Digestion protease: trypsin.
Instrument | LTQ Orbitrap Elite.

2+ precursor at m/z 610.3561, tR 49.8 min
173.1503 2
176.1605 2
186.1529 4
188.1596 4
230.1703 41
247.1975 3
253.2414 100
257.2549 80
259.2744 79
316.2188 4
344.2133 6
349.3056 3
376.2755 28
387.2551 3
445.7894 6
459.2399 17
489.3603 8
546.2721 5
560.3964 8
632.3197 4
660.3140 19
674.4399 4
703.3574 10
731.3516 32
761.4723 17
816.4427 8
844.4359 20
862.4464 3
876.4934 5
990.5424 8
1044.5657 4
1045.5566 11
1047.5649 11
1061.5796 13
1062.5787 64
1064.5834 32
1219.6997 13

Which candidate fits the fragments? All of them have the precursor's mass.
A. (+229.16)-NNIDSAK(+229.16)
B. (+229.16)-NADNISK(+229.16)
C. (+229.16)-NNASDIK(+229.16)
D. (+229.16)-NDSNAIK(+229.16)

D, peptide (+229.16)-NDSNAIK(+229.16). Matches among the b and y ions: 4 for A, 4 for B, 6 for C and 12 for D.

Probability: 0.99
Assignments: 376.28 [y1], 489.36 [y2], 560.40 [y3], 674.44 [y4], 761.47 [y5], 876.49 [y6], 344.21 [b1], 459.24 [b2], 546.27 [b3], 660.31 [b4], 731.35 [b5], 844.44 [b6], 316.22 [a1], 632.32 [a4], 703.36 [a5], 816.44 [a6], 1219.70 [parent], 230.17 [cleaved tag]